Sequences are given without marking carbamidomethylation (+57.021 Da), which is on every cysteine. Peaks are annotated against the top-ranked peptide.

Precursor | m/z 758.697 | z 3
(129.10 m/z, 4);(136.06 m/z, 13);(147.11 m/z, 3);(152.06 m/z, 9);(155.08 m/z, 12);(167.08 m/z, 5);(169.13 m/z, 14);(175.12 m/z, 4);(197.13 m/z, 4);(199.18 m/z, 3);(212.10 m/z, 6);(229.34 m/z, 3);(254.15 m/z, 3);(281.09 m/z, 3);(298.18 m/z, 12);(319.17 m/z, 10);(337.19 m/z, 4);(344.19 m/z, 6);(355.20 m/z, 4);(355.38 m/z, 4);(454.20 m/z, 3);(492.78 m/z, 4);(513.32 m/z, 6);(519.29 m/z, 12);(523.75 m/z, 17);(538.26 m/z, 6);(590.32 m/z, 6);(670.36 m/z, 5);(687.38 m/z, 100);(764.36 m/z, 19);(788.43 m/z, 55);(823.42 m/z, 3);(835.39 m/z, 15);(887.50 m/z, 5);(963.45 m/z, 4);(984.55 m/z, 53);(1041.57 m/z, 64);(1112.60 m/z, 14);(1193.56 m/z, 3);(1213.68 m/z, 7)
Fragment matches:
int. PG 155.08
int. PV-CO 169.13
y1 175.12
int. PV 197.13
int. GGP 212.10
int. GPV 254.15
b3 298.18
y3 319.17
b4-H2O 337.19
y7++ 344.19
b4 355.20
y10++ 492.78
y5 519.29
b7-H3PO4 538.26
y6 590.32
y7-NH3 670.36
y7 687.38
b9-H3PO4 764.36
y8 788.43
b10-H3PO4 835.39
y9 887.50
b11-H3PO4 963.45
y10 984.55
y11 1041.57
y12 1112.60
y13 1213.68
First choice: LSPGS(ph)GGPEAQTAGPVTPASISGR
Confidence in the match: 0.55
Runners-up: LS(ph)PGSGGPEAQTAGPVTPASISGR [0.45]
These differ only in where the modification sits.
Organism: Homo sapiens

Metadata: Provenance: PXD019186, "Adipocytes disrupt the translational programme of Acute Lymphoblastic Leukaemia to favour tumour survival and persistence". Sample: Homo sapiens. The study asks how bone marrow adipocytes change the signalling of acute lymphoblastic leukaemia cells. Nalm-6 cells were co-cultured with 3T3-L1 adipocytes or pre-adipocytes for 24 or 72 h, then profiled by label-free phosphoproteomics. There were two biological replicates per condition, each injected twice. Conditions of this sample: strain: Nalm-6; material: leukaemia cells isolated from co-culture; health: acute lymphoblastic leukaemia; medium: RPMI 1640 with 10% FBS; extract: phosphopeptides (TiO2 enrichment). The sample was digested using trypsin. Instrument used: Q Exactive.